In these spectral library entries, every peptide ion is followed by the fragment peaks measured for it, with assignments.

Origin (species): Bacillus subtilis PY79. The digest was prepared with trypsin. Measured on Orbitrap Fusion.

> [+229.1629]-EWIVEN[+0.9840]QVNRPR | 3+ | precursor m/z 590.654
102.055 4 Imm-E
110.071 6
136.076 6
159.092 10 Imm-W
175.119 11 y_1
176.160 4
183.113 5
188.160 4
230.171 32 whole tag
244.093 6 int. N[+0.9840]Q
248.181 9
255.146 7 y_2-NH3
259.272 100
272.173 20 y_2
331.219 8 a_1
359.214 32 b_1
376.221 6
376.277 25
385.727 6
388.165 4
411.248 4 y_3-NH3
428.274 5 y_3
443.241 4
447.314 4
489.362 8
508.264 4
517.299 17 a_2
525.291 18 y_4-NH3
537.777 4
542.318 5 y_4
544.295 4
545.294 67 b_2
550.766 5
559.280 8
613.343 7 y_10++
624.360 14 y_5-NH3
630.382 18 a_3
631.326 5
641.386 9 y_5
658.379 58 b_3
728.371 4
734.409 11
735.394 5
752.420 32 y_6-NH3
757.448 22 b_4
769.445 80 y_6
795.424 5
867.449 19 y_7-NH3
884.473 30 y_7
886.490 12 b_5
909.418 4
910.421 9
953.486 4
996.491 12 y_8-NH3
1001.519 18 b_6
1013.515 5 y_8
1022.564 4
1023.564 11
1052.554 4
1057.642 4
1095.562 8 y_9-NH3
1411.750 4 y_11
1612.832 19
1752.929 4
Confidence: secure, 99%

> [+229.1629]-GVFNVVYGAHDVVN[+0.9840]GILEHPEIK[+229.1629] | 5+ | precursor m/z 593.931
110.072 33 Imm-H
120.081 13 Imm-F
136.076 9 Imm-Y
221.104 3
227.103 4 int. PE
230.171 11 whole tag
253.094 10 int. HD
259.267 29
267.110 4 int. EH
286.141 3 int. N[+0.9840]GI
287.193 6 b_1
324.131 3 int. AHD
352.163 3 int. HDV
358.266 9 a_2
376.277 23 y_1
380.194 3 int. LEH
381.153 6 int. GAHD
386.262 32 b_2
401.195 4
429.190 3 int. YGAH
463.310 3
480.222 4
489.361 19 y_2
505.335 5 a_3
528.264 3
533.330 30 b_3
544.217 11
546.781 3
558.330 3
562.357 4
615.291 4
618.404 10 y_3
619.380 9 a_4
628.316 5
643.286 12
647.373 92 b_4
665.328 4
701.417 3
715.458 100 y_4
718.448 12 a_5
741.400 4
742.354 8
746.442 27 b_5
800.488 3
804.506 3
834.505 12 y_5-H2O
840.469 3
841.424 3
845.510 5 b_6
852.516 18 y_5
914.402 5
978.495 3
981.559 5 y_6
1027.488 5
1094.643 8 y_7
1264.768 9
1269.614 3
1379.776 17 y_10
1388.721 9 b_11
1478.846 9 y_11
1577.913 5 y_12
1692.942 7 y_13
1829.989 6 y_14
2121.127 4 y_17
Confidence: secure, 98%